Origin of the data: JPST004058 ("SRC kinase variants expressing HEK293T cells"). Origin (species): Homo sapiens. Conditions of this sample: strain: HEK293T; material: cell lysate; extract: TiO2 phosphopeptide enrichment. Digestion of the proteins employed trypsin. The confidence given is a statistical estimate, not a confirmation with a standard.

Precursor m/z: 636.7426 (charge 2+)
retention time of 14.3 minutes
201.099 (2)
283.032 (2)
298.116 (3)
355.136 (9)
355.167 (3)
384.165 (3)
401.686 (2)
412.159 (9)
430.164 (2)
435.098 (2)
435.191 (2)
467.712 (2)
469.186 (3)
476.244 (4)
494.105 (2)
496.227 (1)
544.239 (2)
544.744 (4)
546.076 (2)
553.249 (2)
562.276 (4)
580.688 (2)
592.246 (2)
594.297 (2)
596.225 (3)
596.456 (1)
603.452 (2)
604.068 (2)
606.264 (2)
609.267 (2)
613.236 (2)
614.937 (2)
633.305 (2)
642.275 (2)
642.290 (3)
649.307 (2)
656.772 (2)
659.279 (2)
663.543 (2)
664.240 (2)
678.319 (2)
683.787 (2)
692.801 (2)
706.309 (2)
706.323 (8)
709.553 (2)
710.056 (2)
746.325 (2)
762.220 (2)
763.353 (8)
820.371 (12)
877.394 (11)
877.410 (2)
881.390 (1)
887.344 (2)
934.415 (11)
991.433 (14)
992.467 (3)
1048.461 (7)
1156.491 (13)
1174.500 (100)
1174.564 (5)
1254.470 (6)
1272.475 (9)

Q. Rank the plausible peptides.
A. S[Phospho]GGGGGGGGSSWGGR (0.99)

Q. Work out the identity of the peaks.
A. b5-H3PO4 = 298.116, b6-H3PO4 = 355.136, y9-H2O++ = 401.686, b7-H3PO4 = 412.159, b6-H2O = 435.098, y11++ = 467.712, b8-H3PO4 = 469.186, y12++ = 496.227, y14-H2O++ = 544.239, y14++ = 553.249, y5 = 562.276, b10-H3PO4 = 613.236, y6 = 649.307, y7 = 706.323, y8-NH3 = 746.325, y8 = 763.353, y9 = 820.371, y10 = 877.394, y11 = 934.415, y12 = 991.433, y13 = 1048.461, parent = 1272.475

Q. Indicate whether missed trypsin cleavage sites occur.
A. No.

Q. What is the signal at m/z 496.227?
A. Peak m/z 496.227 -> y12++: the last 12 residues (GGGGGGSSWGGR), charge 2+.

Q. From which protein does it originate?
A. Heterogeneous nuclear ribonucleoprotein A0 (HNRNPA0, Q13151), residues 270 to 284.

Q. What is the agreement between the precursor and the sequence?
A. Error +2.0 ppm vs. calculated m/z 636.7413.